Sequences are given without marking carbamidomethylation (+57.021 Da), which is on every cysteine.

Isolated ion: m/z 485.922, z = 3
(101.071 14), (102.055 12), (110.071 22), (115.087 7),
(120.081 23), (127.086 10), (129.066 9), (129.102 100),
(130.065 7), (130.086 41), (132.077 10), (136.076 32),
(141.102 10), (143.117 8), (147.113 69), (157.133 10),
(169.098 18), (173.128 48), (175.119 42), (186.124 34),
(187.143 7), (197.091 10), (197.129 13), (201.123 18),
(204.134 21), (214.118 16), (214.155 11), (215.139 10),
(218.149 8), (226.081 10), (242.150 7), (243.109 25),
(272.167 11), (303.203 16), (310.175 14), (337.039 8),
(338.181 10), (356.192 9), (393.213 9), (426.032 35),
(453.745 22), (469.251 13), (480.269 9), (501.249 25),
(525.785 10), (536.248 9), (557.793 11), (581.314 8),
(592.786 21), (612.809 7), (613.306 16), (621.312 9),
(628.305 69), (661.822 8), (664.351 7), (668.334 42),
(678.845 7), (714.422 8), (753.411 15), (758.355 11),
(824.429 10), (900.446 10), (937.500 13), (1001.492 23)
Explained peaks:
  101.07 Imm-Q
  129.10 y1-H2O
  130.09 y1-NH3
  136.08 Imm-Y
  147.11 y1
  186.12 a2
  197.09 b2-NH3
  214.12 b2
  310.18 y2
  356.19 int. NQI
  469.25 y8-CH4SO^2+
  501.25 y8^2+
  557.79 y9^2+
  612.81 y10-H2O^2+
  613.31 y10-NH3^2+
  678.85 y11^2+
  753.41 y6
  900.45 y7
  937.50 y8-CH4SO
  1001.49 y8
ID: VNQITM(+15.99)SDKLYK
Conf.: 99%
Modified residues: oxidation on M6 | Monoisotopic mass: 1454.7439 Da | Share of listed intensity explained: 41% | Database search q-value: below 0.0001 | Source protein: Nebulin (Neb, A0A571BF58) | Residues the ladder does not order: S7-L10

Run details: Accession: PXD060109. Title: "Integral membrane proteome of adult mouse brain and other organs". The sample was taken from Mus musculus. Sample conditions: genotype: wild type; material: skeletal muscle; extract: integral membrane fraction (carbonate-extracted); time: adult. Digest: trypsin.